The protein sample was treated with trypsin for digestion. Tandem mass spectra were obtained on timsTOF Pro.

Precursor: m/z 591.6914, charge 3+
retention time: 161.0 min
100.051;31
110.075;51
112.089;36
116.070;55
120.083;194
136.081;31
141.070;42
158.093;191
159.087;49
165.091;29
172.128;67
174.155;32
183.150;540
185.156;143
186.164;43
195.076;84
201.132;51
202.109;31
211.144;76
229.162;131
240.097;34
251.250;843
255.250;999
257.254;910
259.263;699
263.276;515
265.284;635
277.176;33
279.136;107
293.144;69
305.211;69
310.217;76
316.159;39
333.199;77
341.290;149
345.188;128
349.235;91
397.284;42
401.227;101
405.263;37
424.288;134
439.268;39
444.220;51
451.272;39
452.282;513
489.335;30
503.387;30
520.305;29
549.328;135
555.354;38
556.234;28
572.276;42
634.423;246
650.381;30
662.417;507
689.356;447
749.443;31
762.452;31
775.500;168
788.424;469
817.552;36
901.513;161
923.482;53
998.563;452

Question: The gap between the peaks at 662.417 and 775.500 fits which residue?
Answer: Here the gap is 113.083, a match for leucine or isoleucine (L/I) with its residue mass of 113.084.

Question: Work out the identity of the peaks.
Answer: 120.083 is immonium F | 158.093 is y1-NH3 | 305.211 is intact tag | 316.159 is y3-NH3 | 345.188 is y6++ | 424.288 is a1 | 444.220 is y4-NH3 | 452.282 is b1 | 549.328 is b2 | 572.276 is y5-H2O | 634.423 is a3 | 662.417 is b3 | 689.356 is y6 | 775.500 is b4 | 788.424 is y7 | 901.513 is y8 | 998.563 is y9

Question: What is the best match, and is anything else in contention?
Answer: (tmtpro)-FPLIPIVVEQTGR
Certainty: 99%

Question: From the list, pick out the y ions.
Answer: y6, y7, y8 and y9.

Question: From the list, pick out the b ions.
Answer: b1, b2, b3 and b4.